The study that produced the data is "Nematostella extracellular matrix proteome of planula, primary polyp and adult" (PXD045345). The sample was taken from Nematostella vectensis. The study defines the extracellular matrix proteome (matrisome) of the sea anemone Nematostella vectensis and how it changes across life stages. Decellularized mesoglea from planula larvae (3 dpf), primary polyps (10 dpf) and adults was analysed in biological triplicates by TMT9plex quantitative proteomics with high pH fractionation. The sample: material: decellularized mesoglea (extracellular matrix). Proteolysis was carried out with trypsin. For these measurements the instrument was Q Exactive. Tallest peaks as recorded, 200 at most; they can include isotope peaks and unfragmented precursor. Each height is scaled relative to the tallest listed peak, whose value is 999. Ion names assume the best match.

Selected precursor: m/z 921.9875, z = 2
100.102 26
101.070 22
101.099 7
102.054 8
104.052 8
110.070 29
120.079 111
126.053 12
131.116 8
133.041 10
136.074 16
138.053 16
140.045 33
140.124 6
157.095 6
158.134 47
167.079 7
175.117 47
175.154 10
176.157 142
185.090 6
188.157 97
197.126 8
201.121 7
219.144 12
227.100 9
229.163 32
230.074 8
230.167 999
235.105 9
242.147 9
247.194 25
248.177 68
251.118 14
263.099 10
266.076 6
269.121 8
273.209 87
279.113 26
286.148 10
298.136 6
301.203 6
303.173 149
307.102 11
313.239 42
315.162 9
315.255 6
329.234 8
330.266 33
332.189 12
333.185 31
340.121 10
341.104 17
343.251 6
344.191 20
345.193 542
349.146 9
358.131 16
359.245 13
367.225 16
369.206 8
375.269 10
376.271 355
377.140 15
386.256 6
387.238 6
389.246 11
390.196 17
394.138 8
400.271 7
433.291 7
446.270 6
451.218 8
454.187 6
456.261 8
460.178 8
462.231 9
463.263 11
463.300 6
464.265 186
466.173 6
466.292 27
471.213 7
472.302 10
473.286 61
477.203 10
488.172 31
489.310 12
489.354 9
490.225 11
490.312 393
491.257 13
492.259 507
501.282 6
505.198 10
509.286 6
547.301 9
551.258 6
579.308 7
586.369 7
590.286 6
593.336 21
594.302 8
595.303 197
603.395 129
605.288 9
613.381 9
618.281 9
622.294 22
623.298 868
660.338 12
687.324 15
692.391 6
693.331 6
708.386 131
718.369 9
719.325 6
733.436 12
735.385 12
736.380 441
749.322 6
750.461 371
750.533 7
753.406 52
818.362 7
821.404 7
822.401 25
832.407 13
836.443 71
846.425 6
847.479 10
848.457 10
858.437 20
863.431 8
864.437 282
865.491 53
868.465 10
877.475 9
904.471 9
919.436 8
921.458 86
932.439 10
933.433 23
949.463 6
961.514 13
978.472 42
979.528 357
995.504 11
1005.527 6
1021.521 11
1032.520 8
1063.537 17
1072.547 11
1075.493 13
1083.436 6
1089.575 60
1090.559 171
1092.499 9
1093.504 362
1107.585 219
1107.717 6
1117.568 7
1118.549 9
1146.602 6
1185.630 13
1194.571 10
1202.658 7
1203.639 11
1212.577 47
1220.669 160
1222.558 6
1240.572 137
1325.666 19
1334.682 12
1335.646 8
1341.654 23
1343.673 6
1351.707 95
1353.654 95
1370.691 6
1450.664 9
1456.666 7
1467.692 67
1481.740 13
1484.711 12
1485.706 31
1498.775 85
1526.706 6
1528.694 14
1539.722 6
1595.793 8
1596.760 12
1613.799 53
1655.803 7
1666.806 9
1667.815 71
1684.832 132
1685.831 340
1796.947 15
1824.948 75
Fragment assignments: y(1) +K[TMT6plex] = 376.27 | y(2) +N = 490.31 | y(3) +I = 603.40 | y(4) +F = 750.46 | y(5) +D = 865.49 | y(7) +GG = 979.53 | y(8) +Q = 1107.59 | y(9) +I = 1220.67 | y(10) +M = 1351.71 | y(11) +F = 1498.78 | b(1) +[TMT6plex]-D = 345.19 | b(2) +F = 492.26 | b(3) +M = 623.30 | b(4) +I = 736.38 | b(5) +Q = 864.44 | b(7) +GG = 978.47 | b(8) +D = 1093.50 | b(9) +F = 1240.57 | b(10) +I = 1353.65 | b(11) +N = 1467.69 | y(1)-NH3 = 359.25 | y(2)-H2O = 472.30 | y(2)-NH3 = 473.29 | y(3)-NH3 = 586.37 | y(4)-NH3 = 733.44 | y(5)-H2O = 847.48 | y(5)-NH3 = 848.46 | y(7)-H2O = 961.51 | y(8)-H2O = 1089.58 | y(8)-NH3 = 1090.56 | y(9)-H2O = 1202.66 | y(9)-NH3 = 1203.64 | y(10)-NH3 = 1334.68 | y(11)-NH3 = 1481.74 | b(3)-H2O = 605.29 | b(4)-H2O = 718.37 | b(5)-H2O = 846.43 | b(8)-H2O = 1075.49 | b(9)-H2O = 1222.56 | b(10)-H2O = 1335.65 | b(11)-NH3 = 1450.66 | a(2) = 464.27 | a(3) = 595.30 | a(4) = 708.39 | a(5) = 836.44 | a(9) = 1212.58 | a(10) = 1325.67 | internal-GGD = 230.07 | internal-DF-CO = 235.11 | internal-IQ = 242.15 | internal-FM-CO = 251.12 | internal-DF = 263.10 | internal-FM = 279.11 | internal-QGGD = 358.13 | internal-GGDF = 377.14 | internal-DFIN = 490.23 | Q immonium = 101.07 | M immonium = 104.05 | F immonium = 120.08 | intact tag = 230.17
Best hit: [TMT6plex]-DFMIQGGDFINK[TMT6plex] - 99%
PTMs: a TMT 6/10/11-plex tag on the N-terminus and a TMT 6/10/11-plex tag on K12
Elemental formula: C78[13C]8H133N17[15N]2O23S
Calculated monoisotopic mass: 1841.9752 Da
Error: -8.0 ppm
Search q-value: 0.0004
Protein's organism: Nematostella vectensis
Neutral mass: 1841.960 Da